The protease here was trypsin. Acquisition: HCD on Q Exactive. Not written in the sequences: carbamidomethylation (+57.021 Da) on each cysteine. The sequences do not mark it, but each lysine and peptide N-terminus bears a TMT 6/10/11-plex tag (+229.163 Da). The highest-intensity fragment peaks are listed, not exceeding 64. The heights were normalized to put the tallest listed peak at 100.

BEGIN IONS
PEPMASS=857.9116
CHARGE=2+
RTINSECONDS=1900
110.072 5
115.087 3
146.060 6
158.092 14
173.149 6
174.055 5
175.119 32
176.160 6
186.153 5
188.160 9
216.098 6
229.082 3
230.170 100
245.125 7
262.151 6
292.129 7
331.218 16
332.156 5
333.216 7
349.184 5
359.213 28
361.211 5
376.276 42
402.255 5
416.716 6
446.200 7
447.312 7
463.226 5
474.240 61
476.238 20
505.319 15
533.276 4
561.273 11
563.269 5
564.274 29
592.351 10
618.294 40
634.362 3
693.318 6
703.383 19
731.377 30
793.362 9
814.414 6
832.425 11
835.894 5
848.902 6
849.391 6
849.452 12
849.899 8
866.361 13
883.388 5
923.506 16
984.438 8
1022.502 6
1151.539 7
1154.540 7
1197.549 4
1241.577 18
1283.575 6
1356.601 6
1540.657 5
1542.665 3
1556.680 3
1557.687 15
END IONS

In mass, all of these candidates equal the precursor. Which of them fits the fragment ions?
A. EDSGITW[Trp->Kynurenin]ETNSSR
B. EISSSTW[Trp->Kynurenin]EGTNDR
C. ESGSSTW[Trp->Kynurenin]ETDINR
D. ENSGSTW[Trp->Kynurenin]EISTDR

A, EDSGITW[Trp->Kynurenin]ETNSSR. Matched b and y ions stand at 19 for A, 3 for B, 4 for C and 3 for D.

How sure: good
Identified fragments: {"158.092": "y1-NH3", "175.119": "y1", "216.098": "internal TN", "230.170": "intact tag", "245.125": "y2-NH3", "262.151": "y2", "292.129": "internal TW[Trp->Kynurenin]", "331.218": "a1", "332.156": "y3-NH3", "349.184": "y3", "359.213": "b1", "446.200": "y4-NH3", "463.226": "y4", "474.240": "b2", "533.276": "a3", "561.273": "b3", "564.274": "y5", "618.294": "b4", "693.318": "y6", "703.383": "a5", "731.377": "b5", "814.414": "b6-H2O", "832.425": "b6", "848.902": "precursor-H2O++", "849.391": "precursor-NH3++", "849.899": "precursor-NH3++ isotope", "866.361": "y7-NH3", "883.388": "y7", "984.438": "y8", "1022.502": "b7", "1151.539": "b8", "1154.540": "y10", "1241.577": "y11", "1356.601": "y12"}